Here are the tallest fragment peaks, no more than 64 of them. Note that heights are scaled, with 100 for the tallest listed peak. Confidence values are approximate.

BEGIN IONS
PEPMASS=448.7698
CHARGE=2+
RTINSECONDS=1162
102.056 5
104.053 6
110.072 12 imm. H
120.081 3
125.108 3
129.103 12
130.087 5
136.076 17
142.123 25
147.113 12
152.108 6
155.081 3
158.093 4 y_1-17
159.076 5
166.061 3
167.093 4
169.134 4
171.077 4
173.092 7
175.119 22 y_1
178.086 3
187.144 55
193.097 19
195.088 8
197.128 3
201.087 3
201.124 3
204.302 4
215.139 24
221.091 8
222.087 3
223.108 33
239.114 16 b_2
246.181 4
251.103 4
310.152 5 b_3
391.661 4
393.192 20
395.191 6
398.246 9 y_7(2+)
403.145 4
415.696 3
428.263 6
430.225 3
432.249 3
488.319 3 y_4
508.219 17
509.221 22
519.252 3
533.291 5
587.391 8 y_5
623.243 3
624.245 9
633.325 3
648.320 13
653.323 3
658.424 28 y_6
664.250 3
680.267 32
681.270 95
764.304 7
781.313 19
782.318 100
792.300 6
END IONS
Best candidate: THAVILSR
Probability correct: 80%
Could also be: another sequence or form, 20%
Observed mass: 895.525 Da

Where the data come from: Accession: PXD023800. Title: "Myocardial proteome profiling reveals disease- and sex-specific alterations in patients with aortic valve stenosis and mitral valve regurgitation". organism=Homo sapiens. The sample: run type: pooled QC; method: Q Exactive HF-X, label-free data-dependent acquisition, unfractionated. Proteolysis: trypsin. Ion dissociation was performed by HCD.